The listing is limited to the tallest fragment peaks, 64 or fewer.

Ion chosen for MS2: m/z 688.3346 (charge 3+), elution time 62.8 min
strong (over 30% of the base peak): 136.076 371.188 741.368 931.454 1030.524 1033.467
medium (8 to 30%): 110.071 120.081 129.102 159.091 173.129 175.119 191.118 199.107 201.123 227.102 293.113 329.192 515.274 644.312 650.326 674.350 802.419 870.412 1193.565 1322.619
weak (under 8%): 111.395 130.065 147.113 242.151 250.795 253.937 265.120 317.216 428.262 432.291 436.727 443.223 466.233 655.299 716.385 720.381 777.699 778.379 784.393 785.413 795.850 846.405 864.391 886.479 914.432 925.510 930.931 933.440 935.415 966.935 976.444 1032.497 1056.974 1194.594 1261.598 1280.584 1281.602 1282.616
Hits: {"KLSECLQEVYEPEWPGR": "near certain"}
PTMs: none | Formula: C92H139N23O29S | Theoretical neutral mass: 2061.9830 Da | Intensity explained: 70% | Taxon: Mus musculus | Neutral mass: 2061.982 Da
Fragment matches: 741.368 y6; 136.076 immonium Y; 931.454 b8; 1033.467 y8; 1030.524 b9; 371.188 y6++; 515.274 y4; 173.129 internal-LS-CO; 159.091 immonium W; 674.350 b6; 329.192 y3; 802.419 b7; 870.412 y7; 227.102 internal-EP; 201.123 internal-LS; 293.113 internal-YE; 1322.619 b11; 644.312 y5; 199.107 internal-EP-CO; 1193.565 b10; 175.119 y1; 466.233 b8++; 784.393 b7-H2O; 914.432 b8-NH3; 242.151 internal-LQ; 265.120 internal-YE-CO; 1261.598 y10

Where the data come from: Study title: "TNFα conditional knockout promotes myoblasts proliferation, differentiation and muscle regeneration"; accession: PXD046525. The sample derives from Mus musculus. Conditions of this sample: material: primary myoblasts; genotype: floxed control (Tnf flox); time: 2 days differentiation; extract: cytoplasmic protein fraction. The peptides result from digestion with trypsin. Acquisition details: instrument Orbitrap Exploris 480, fragmentation HCD.